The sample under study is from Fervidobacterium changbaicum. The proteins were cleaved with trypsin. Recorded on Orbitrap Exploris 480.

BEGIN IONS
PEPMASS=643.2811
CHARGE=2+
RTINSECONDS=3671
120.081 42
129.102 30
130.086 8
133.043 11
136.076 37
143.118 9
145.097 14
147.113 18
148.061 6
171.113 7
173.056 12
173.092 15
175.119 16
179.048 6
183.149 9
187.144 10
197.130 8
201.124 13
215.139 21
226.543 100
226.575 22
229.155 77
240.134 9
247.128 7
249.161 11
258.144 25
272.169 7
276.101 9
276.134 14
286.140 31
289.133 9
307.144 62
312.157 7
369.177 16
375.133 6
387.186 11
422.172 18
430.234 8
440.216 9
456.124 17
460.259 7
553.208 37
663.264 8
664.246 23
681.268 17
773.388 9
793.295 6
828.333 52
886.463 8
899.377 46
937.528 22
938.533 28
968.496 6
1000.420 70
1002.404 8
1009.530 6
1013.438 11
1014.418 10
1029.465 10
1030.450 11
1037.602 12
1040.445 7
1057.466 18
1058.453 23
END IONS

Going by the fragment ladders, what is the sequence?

With a charge of 2+, the precursor at m/z 643.2811 amounts to 1284.548 Da as a neutral molecule.

y ladder, read from the C-terminal end, beginning with water plus a proton (19.018):
y1 147.113: +128.095 = K
y2 307.144: +160.031 = C(+57.02)
y3 422.172: +115.028 = D
y4 553.208: +131.036 = M
y5 681.268: +128.060 = Q
y6 828.333: +147.065 = F
y7 899.377: +71.044 = A
y8 1000.420: +101.043 = T
From the last y ion to the whole peptide (MH+): 285.13 = perhaps E + R, or V + W (order unknown)

The b series goes from the N-terminus, and its starting value is a proton (1.007):
b2 173.056: +172.049 = perhaps D + G (order unknown)
b3 286.140: +113.084 = L/I
b4 387.186: +101.046 = T

Sequence with mass gaps: <172.049>LTAFQMDC(cam)K. Leu and Ile weigh the same, so both are written L.

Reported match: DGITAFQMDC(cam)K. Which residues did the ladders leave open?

DG weighs 172.048, for the gap of 172.049.
Calculated mass 1284.548 Da; observed 1284.548 Da.

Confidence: 99%
Marked peaks: 120.081 is Imm-F | 129.102 is y1-H2O | 130.086 is y1-NH3 | 133.043 is Imm-C(cam) | 143.118 is internal GI-CO | 145.097 is internal TA-CO | 147.113 is y1 | 171.113 is internal GI | 173.056 is b2 | 173.092 is internal TA | 187.144 is internal IT-CO | 197.130 is internal IT-H2O | 215.139 is internal IT | 258.144 is a3 | 276.134 is internal FQ | 286.140 is b3 | 289.133 is y2-H2O | 307.144 is y2 | 369.177 is b4-H2O | 375.133 is internal QMD | 387.186 is b4 | 422.172 is y3 | 440.216 is b5-H2O | 553.208 is y4 | 663.264 is y5-H2O | 664.246 is y5-NH3 | 681.268 is y5 | 828.333 is y6 | 899.377 is y7 | 1000.420 is y8